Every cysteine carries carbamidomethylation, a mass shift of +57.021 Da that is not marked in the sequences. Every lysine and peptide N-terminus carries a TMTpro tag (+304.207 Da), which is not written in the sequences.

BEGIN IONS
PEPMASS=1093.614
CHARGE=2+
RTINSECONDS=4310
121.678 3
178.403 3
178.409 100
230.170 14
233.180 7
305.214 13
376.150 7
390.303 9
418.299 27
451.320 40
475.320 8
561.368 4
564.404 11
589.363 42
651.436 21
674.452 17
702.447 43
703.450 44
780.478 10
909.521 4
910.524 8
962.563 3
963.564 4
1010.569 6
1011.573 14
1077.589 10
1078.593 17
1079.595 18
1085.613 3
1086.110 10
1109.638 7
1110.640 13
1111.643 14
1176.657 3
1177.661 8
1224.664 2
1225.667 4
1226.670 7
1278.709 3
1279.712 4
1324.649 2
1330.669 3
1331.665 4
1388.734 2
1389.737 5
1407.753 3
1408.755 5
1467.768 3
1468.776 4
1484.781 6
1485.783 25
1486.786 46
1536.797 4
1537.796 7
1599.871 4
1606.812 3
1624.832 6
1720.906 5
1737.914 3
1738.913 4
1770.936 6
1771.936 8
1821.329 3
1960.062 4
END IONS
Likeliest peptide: LGNLPYDVTEESIK
P(correct): 99%
PTMs: only the fixed ones
Formula: C86[13C]14H162N18[15N]4O31
Explained intensity: 39%
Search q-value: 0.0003
Neutral mass: 2185.213 Da
Termini: one end was not made by the enzyme
Residues the ladder does not order: P5-Y6
Fragment annotation: [(451.320, "y1"), (564.404, "y2"), (651.436, "y3"), (780.478, "y4"), (909.521, "y5"), (1010.569, "y6"), (1109.638, "y7"), (1224.664, "y8"), (1484.781, "y10"), (418.299, "b1"), (475.320, "b2"), (589.363, "b3"), (702.447, "b4"), (962.563, "b6"), (1077.589, "b7"), (1176.657, "b8"), (1388.734, "b10-H2O"), (390.303, "a1"), (561.368, "a3"), (674.452, "a4"), (376.150, "PYD internal"), (305.214, "tag ion")]

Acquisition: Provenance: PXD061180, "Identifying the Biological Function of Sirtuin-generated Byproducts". This one is from Homo sapiens. The sample: strain: HCT116; material: cell lysate; extract: soluble fraction after 48-58 °C heat gradient; multiplexed treatments: water control, O-acetyl-ADP-ribose, ADP-ribose, nicotinamide, NAD, AMP (1 mM each). Proteins were digested with trypsin. For these measurements the instrument was Orbitrap Fusion Lumos and fragmentation was done by HCD.